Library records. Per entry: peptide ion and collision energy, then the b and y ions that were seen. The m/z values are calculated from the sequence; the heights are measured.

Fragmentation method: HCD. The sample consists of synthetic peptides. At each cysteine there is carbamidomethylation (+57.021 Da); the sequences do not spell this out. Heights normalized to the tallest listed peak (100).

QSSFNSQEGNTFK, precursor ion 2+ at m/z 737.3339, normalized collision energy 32
147.1128 43 y1
216.0979 64 b2
294.1812 52 y2
303.1299 16 b3
395.2289 38 y3
450.1983 1 b4
455.7169 1 y8(2+)
509.2718 17 y4
512.7383 1 y9(2+)
564.2413 8 b5
566.2933 88 y5
586.2725 2 y10(2+)
651.2733 1 b6
695.3359 72 y6
823.3945 31 y7
910.4265 100 y8
965.3959 3 b9
1024.4694 84 y9
1171.5378 30 y10
1180.4866 1 b11
1258.5698 48 y11
1327.5549 4 b12
1345.6019 18 y12

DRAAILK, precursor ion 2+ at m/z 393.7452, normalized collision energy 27
147.1128 78 y1
260.1969 23 y2
272.1353 3 b2
336.2318 24 y6(2+)
414.2096 28 b4
527.2936 100 b5
640.3777 67 b6

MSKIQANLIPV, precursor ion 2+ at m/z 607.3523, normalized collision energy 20
118.0863 1 y1
215.1390 100 y2
219.0798 1 b2
328.2231 2 y3
347.1747 1 b3
387.2024 1 b7(2+)
441.3072 1 y4
443.7444 4 b8(2+)
460.2588 1 b4
500.2864 3 b9(2+)
548.8128 1 b10(2+)
588.3174 1 b5
626.3872 1 y6
659.3545 1 b6
754.4457 1 y7
773.3975 1 b7
867.5298 1 y8
886.4815 4 b8
995.6248 1 y9
999.5656 41 b9
1082.6569 1 y10

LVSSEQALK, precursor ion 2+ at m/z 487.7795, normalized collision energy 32
147.1128 6 y1
213.1598 19 b2
260.1969 4 y2
300.1918 1 b3
331.2340 6 y3
338.1872 1 y6(2+)
381.7032 1 y7(2+)
459.2926 5 y4
588.3351 4 y5
675.3672 8 y6
715.3621 1 b7
762.3992 100 y7
861.4677 11 y8

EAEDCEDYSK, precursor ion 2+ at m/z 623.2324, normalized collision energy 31
147.1128 28 y1
201.0870 28 b2
234.1448 60 y2
330.1296 2 b3
397.2082 49 y3
401.1578 14 y6(2+)
445.1565 1 b4
458.6713 7 y7(2+)
512.2351 58 y4
641.2777 58 y5
801.3083 75 y6
916.3353 100 y7
1045.3779 52 y8
1116.4150 10 y9

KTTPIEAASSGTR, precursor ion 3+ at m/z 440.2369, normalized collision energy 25
175.1190 3 y1
210.6137 4 y4(2+)
254.1297 7 y5(2+)
271.1708 3 b5(2+)
276.1666 2 y2
289.6483 1 y6(2+)
331.1976 9 b3
333.1881 27 y3
335.6921 14 b6(2+)
371.2107 18 b7(2+)
406.7292 1 b8(2+)
420.2201 42 y4
428.2504 19 b4
450.2453 1 b9(2+)
494.7565 1 y10(2+)
507.2521 100 y5
541.3344 31 b5
578.2892 42 y6
649.3264 34 y7
670.3770 55 b6
741.4141 40 b7
778.3690 16 y8
812.4512 13 b8
899.4833 1 b9

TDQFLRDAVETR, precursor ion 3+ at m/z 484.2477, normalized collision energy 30
175.1190 6 y1
217.0819 16 b2
276.1666 31 y2
345.1405 3 b3
405.2092 13 y3
423.7250 8 y7(2+)
480.2671 21 y8(2+)
492.2089 1 b4
504.2776 8 y4
553.8013 57 y9(2+)
575.3148 7 y5
617.8306 100 y10(2+)
675.3441 57 y11(2+)
690.3417 6 y6
947.4581 1 b8

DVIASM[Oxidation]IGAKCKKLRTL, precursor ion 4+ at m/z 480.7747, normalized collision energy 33
132.1019 85 y1
215.1026 61 b2
233.1496 9 y2
328.1867 9 b3
389.2507 50 y3
399.2238 20 b4
459.7813 7 y7(2+)
478.9476 18 y12(3+)
486.2558 32 b5
507.9583 53 y13(3+)
523.8288 7 y8(2+)
531.6373 84 y14(3+)
569.3320 50 y15(3+)
587.8581 100 y10(2+)
630.4297 13 y5
644.4001 70 y11(2+)
717.9178 24 y12(2+)
761.4338 60 y13(2+)
796.9524 40 y14(2+)
918.5554 6 y7

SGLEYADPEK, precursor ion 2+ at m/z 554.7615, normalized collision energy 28
145.0608 7 b2
147.1128 9 y1
258.1448 40 b3
276.1554 2 y2
373.2082 54 y3
387.1874 25 b4
426.1927 2 y7(2+)
482.7347 13 y8(2+)
488.2351 17 y4
511.2455 3 y9(2+)
550.2507 8 b5
559.2722 40 y5
621.2878 3 b6
722.3356 100 y6
736.3148 3 b7
833.3676 11 b8
851.3781 78 y7
964.4622 7 y8
1021.4836 5 y9

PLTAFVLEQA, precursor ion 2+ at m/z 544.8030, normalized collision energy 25
211.1441 6 b2
218.1135 60 y2
312.1918 13 b3
347.1561 8 y3
383.2289 14 b4
460.2402 22 y4
530.2973 46 b5
629.3657 100 b6
742.4498 48 b7
871.4924 31 b8

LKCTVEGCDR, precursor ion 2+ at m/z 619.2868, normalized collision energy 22
175.1190 14 y1
242.1863 51 b2
402.2169 15 b3
507.1980 16 y4
562.7448 25 y9(2+)
602.3331 8 b5
636.2406 29 y5
731.3756 14 b6
836.3567 26 y7
996.3873 100 y8
1063.4547 11 b9

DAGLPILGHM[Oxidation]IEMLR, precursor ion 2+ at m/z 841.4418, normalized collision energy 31
175.1190 11 y1
187.0713 10 b2
244.0928 67 b3
288.2030 2 y2
357.1768 14 b4
419.2435 5 y3
454.2296 7 b5
548.2861 2 y4
558.2886 14 y9(2+)
567.3137 6 b6
661.3702 6 y5
663.3571 100 y11(2+)
680.3978 4 b7
719.8991 3 y12(2+)
748.4098 6 y13(2+)
783.9283 5 y14(2+)
808.4056 4 y6
874.4781 2 b9
945.4645 7 y7
1002.4860 27 y8
1115.5699 15 y9
1228.6541 4 y10
1325.7068 43 y11

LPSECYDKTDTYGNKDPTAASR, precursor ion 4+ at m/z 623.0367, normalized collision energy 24
175.1190 2 y1
211.1441 17 b2
262.1510 1 y2
298.1761 2 b3
301.6665 36 y6(2+)
333.1881 5 y3
359.1799 9 y7(2+)
404.2252 11 y4
423.2274 4 y8(2+)
427.2187 2 b4
480.2489 2 y9(2+)
499.5707 2 y14(3+)
505.2729 6 y5
508.7596 9 y10(2+)
542.2690 6 y15(3+)
547.7448 3 b9(2+)
580.6113 2 y16(3+)
587.2494 4 b5
591.5980 1 b15(3+)
602.3256 60 y6
605.2582 13 b10(2+)
629.9404 50 b16(3+)
634.9658 3 y17(3+)
640.8151 19 y12(2+)
655.7821 2 b11(2+)
662.2913 3 b17(3+)
688.3093 11 y18(3+)
695.9738 4 b18(3+)
698.3286 10 y13(2+)
717.3526 12 y7
731.3235 7 y19(3+)
737.3138 2 b12(2+)
748.8524 9 y14(2+)
760.3342 71 y20(3+)
792.6851 100 y21(3+)
812.8999 3 y15(2+)
822.8459 2 b14(2+)
865.3397 4 b7
886.8934 4 b15(2+)
944.4069 12 b16(2+)
993.4346 2 b8
1031.9603 2 y18(2+)